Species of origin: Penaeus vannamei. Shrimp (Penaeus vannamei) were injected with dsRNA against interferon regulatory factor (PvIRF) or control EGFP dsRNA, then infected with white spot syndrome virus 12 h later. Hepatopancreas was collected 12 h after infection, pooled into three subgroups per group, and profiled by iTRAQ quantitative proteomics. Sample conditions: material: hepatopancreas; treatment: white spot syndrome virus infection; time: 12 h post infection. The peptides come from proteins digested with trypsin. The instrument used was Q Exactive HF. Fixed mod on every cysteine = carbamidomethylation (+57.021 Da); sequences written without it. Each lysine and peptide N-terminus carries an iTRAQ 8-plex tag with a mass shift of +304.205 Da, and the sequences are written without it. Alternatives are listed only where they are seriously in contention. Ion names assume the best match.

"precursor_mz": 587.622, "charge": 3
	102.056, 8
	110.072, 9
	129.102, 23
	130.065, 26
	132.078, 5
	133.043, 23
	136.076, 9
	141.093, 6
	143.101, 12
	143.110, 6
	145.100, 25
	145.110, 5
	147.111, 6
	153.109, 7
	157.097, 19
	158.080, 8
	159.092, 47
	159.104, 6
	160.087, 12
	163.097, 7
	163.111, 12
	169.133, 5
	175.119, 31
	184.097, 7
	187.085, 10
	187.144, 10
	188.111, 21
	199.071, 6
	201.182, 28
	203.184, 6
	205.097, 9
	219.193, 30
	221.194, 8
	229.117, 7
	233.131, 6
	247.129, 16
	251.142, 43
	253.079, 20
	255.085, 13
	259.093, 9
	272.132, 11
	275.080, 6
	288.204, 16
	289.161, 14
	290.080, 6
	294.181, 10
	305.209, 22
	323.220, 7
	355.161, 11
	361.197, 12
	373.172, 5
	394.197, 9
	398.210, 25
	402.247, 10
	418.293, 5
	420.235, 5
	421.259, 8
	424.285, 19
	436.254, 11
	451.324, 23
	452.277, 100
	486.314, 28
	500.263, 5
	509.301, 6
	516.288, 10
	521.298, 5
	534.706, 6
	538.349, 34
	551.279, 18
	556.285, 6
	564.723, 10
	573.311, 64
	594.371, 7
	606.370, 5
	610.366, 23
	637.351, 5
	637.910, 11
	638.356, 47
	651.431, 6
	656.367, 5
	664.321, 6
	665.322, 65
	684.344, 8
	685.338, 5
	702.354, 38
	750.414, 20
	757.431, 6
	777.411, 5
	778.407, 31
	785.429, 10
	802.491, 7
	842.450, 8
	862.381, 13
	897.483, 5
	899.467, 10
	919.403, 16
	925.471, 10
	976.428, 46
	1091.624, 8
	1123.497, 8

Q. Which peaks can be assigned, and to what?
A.
y1 +R: 175.119
y2 +N: 289.161
y3 +L: 402.247
y4 +N: 516.288
y5 +G: 573.311
y6 +E: 702.354
y7 +C: 862.381
y8 +G: 919.403
y9 +G: 976.428
y10 +F: 1123.497
b1 +F: 452.277
b2 +W: 638.356
b3 +F: 785.429
b4 +G: 842.450
b5 +G: 899.467
y2-NH3: 272.132
y5-NH3: 556.285
y6-H2O: 684.344
a1: 424.285
a2: 610.366
a3: 757.431
int GGC: 275.080
immonium E: 102.056
immonium C(cam): 133.043
immonium W: 159.092

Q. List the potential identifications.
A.
#1 FWFGGCEGNLNR (prob. 99%)

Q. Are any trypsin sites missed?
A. Missed cleavages: none.

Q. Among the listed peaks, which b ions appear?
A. b1, b2, b3, b4 and b5.

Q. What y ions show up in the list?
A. y1, y2, y3, y4, y5, y6, y7, y8, y9 and y10.

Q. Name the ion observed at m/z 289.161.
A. The ion y2 accounts for m/z 289.161: the last 2 residues (NR), charge 1+.